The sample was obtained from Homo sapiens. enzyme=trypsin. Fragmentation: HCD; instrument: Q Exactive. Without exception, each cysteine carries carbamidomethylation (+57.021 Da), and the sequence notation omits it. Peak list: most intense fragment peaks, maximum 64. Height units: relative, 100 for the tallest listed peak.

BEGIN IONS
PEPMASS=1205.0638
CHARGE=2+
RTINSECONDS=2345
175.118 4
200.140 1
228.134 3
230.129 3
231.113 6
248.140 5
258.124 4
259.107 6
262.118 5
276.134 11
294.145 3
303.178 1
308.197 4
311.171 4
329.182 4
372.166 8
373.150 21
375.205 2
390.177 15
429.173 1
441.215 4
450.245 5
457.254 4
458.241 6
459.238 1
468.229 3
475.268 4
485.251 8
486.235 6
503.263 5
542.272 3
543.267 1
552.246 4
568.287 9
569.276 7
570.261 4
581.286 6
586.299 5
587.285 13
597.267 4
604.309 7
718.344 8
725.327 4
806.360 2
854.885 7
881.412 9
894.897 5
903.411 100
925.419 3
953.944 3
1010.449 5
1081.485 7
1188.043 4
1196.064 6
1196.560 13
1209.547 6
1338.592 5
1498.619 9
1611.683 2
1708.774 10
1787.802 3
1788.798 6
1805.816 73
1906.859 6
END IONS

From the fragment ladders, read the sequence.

The neutral mass of the precursor (m/z 1205.0638, 2+) is 2408.113 Da.

Take water plus a proton (19.018) as the start and read the y series from the C-terminus:
y1 175.118: +156.100 = R
y2 303.178: +128.060 = Q
y3 450.245: +147.067 = F
y4 581.286: +131.041 = M
y5 718.344: +137.058 = H
y6 881.412: +163.068 = Y
y7 1010.449: +129.037 = E
y8 1081.485: +71.036 = A
y9 1209.547: +128.062 = Q
y10 1338.592: +129.045 = E
y11 1498.619: +160.027 = C(+57.02)
y13 1708.774: +210.155 = maybe L/I + P; order not shown
y14 1805.816: +97.042 = P
y15 1906.859: +101.043 = T
Interval from the last y ion to the full peptide (MH+): 502.26 = a gap that this step does not resolve

b ions in order from the N-terminus, measured from a proton (1.007):
b2 276.134: +275.127 = maybe F + Q, or K + M(+15.99); order not shown
b3 390.177: +114.043 = N
b4 503.263: +113.086 = L/I
b5 604.309: +101.046 = T

So far the sequence reads [275.127]NLTP[210.155]CEQAEYHMFQR, with masses in place of the unread parts. L = Leu or Ile.

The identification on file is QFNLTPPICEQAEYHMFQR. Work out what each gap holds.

275.127 = QF (calculated 275.127)
210.155 = PI (calculated 210.137)
Whole peptide: calculated 2408.104 Da, measured 2408.113.

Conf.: secure, 99%
Peak annotations: 175.118 is y1 +R, 303.178 is y2 +Q, 450.245 is y3 +F, 581.286 is y4 +M, 718.344 is y5 +H, 881.412 is y6 +Y, 1010.449 is y7 +E, 1081.485 is y8 +A, 1209.547 is y9 +Q, 1338.592 is y10 +E, 1498.619 is y11 +C, 1611.683 is y12 +I, 806.360 is y12++, 1708.774 is y13 +P, 854.885 is y13++, 1805.816 is y14 +P, 903.411 is y14++, 1906.859 is y15 +T, 953.944 is y15++, 276.134 is b2 +QF, 390.177 is b3 +N, 503.263 is b4 +L, 604.309 is b5 +T, 1787.802 is y14-H2O, 1788.798 is y14-NH3, 894.897 is y14-NH3++, 258.124 is b2-H2O, 259.107 is b2-NH3, 372.166 is b3-H2O, 373.150 is b3-NH3, 485.251 is b4-H2O, 486.235 is b4-NH3, 586.299 is b5-H2O, 587.285 is b5-NH3, 248.140 is a2, 475.268 is a4, 1196.064 is parent-H2O++, 1196.560 is parent-NH3++, 200.140 is internal-NL-CO, 228.134 is internal-NL, 262.118 is internal-FN, 308.197 is internal-PPI, 311.171 is internal-NLT-H2O, 329.182 is internal-NLT, 375.205 is internal-FNL, 468.229 is internal-PPIC, 597.267 is internal-PPICE, 725.327 is internal-PPICEQ